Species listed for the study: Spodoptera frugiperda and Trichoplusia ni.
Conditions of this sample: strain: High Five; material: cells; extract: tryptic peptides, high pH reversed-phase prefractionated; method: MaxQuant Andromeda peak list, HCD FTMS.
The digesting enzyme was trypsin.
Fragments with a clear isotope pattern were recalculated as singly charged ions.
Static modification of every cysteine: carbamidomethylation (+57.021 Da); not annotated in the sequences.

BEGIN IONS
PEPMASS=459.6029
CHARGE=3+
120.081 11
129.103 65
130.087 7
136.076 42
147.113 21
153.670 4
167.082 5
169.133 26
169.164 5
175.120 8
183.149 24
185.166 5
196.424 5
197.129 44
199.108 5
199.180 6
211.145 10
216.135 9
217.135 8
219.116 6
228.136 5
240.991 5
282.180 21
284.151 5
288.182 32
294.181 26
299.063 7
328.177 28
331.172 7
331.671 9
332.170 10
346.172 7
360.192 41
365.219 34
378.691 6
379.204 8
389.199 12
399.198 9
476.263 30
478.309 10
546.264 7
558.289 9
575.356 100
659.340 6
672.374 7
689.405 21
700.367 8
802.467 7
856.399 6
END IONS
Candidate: SKPVYLNPIAFK - 99%
PTMs: none
Mass error: +0.4 ppm
Matched intensity: 72%
Bond coverage: 7 of 11
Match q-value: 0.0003
Protein match: C-type lectin domain-containing protein 180-like isoform X1 (LOC113494897, A0A7E5VLP3)
Protein's organism: Trichoplusia ni
Neutral mass: 1375.787 Da
Order taken from the database: S1-K2, P3-L6
Peak assignments: {"120.081": "imm. F", "129.103": "y1-H2O+", "130.087": "y1-NH3+", "136.076": "imm. Y", "147.113": "y1+", "169.133": "int(PV-CO)", "183.149": "int(PI-CO)", "197.129": "int(PV)", "199.108": "b2-NH3+", "211.145": "int(PI)", "216.135": "b2+", "228.136": "int(LN)", "282.180": "int(PIA)", "288.182": "y5++", "294.181": "y2+", "360.192": "int(PVY)", "365.219": "y3+", "478.309": "y4+", "558.289": "b5-NH3+", "575.356": "y5+", "672.374": "y6-NH3+", "689.405": "y6+"}